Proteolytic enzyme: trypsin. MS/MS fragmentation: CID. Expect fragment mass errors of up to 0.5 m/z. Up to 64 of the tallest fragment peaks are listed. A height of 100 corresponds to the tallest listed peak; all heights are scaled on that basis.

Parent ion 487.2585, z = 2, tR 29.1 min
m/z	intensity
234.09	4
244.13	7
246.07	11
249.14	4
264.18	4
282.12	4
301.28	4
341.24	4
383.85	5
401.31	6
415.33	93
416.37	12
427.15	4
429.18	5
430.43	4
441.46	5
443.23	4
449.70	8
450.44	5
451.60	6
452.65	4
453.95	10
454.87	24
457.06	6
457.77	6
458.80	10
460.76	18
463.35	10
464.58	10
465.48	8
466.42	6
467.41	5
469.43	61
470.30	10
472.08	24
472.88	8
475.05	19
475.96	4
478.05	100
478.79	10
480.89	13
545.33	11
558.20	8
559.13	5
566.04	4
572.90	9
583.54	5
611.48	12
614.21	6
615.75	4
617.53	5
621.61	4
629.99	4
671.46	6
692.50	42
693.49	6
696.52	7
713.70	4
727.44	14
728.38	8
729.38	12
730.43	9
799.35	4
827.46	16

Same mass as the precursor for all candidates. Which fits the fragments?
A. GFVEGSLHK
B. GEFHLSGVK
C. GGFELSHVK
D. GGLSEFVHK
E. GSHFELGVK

E, GSHFELGVK.

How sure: 99%
Matched peaks:
416.37	y(4)
545.33	y(5)
692.50	y(6)
415.33	y(7)++
458.80	y(8)++
282.12	b(3)
429.18	b(4)
558.20	b(5)
671.46	b(6)
728.38	b(7)
827.46	b(8)
264.18	b(3)-H2O
478.05	parent-H2O++
693.49	y(6) M+1